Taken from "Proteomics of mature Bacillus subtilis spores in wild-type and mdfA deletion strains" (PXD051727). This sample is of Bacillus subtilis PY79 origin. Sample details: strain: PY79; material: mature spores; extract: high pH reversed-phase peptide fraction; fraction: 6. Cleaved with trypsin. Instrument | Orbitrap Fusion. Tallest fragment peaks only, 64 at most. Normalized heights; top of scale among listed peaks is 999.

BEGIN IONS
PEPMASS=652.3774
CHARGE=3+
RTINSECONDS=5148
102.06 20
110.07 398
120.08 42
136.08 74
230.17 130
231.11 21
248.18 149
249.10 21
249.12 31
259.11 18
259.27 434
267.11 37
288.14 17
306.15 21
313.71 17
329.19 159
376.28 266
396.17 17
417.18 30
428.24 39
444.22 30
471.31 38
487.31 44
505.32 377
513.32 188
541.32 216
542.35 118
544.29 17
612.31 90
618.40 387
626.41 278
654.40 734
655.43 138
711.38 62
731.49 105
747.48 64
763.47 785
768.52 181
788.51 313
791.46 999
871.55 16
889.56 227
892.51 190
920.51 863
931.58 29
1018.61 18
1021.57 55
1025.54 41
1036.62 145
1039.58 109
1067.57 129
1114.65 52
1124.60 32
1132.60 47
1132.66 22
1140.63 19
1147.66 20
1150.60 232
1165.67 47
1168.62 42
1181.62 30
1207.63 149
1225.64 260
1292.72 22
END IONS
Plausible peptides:
1. [TMT6plex]-LQAILYGGSIVPANGPR	probable, 90%
Mods: a TMT 6/10/11-plex tag on the N-terminus
Cleavages seen: 7 of 16
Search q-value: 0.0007
From protein: scyllo-inositol 2-dehydrogenase (NADP(+)) IolW (iolW, O32223)
Position in protein: 230-246
Protein's organism: Bacillus subtilis
Residues the ladder does not order: L1-Q2, G7-S9, I10-N14, G15-R17
Explained peaks: 136.08 -> immonium Y; 230.17 -> intact tag; 249.12 -> y5-NH3²⁺; 329.19 -> y3; 471.31 -> b2; 542.35 -> b3; 655.43 -> b4; 768.52 -> b5; 931.58 -> b6; 1114.65 -> b9-H2O; 1132.66 -> b9